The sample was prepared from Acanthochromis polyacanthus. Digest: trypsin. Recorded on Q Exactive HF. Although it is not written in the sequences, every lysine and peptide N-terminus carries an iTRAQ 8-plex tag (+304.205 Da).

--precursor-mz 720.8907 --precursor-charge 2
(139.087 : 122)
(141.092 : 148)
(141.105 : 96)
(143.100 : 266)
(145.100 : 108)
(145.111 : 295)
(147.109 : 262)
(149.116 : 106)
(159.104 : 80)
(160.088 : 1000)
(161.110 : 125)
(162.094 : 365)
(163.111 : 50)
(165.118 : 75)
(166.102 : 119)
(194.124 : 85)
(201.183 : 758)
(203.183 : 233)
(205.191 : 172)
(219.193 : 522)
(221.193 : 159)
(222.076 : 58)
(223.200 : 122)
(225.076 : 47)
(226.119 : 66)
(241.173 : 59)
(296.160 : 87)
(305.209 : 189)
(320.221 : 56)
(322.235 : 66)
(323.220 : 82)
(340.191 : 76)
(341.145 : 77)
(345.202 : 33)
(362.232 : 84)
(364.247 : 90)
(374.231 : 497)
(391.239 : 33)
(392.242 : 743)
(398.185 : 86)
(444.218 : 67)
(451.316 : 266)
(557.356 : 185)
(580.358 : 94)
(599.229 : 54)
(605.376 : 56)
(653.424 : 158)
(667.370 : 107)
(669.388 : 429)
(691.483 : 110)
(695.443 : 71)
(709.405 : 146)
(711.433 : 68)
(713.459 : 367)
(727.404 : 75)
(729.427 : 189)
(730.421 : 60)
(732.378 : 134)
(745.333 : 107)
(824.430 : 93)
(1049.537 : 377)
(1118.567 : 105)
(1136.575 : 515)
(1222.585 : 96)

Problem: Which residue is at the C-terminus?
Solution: K, that is, lysine.

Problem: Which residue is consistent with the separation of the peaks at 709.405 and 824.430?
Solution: The peaks are 115.025 apart, matching aspartate (D) with residue mass 115.027.

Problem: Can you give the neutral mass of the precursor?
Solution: 1439.767 Da, i.e. (m/z − 1.00728) × 2.

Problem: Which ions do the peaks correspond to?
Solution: 451.316 is y1 | 580.358 is y2 | 709.405 is y3 | 824.430 is y4 | 1049.537 is y6 | 392.242 is b1 | 732.378 is b4 | 364.247 is a1 | 305.209 is cleaved tag

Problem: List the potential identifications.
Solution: SPQDEEK
P(correct): 0.99

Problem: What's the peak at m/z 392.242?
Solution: m/z 392.242 is labelled b1, which refers to the first residue (S), charge 1+.

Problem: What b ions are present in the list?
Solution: b1 and b4.

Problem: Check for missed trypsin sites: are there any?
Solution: None were missed.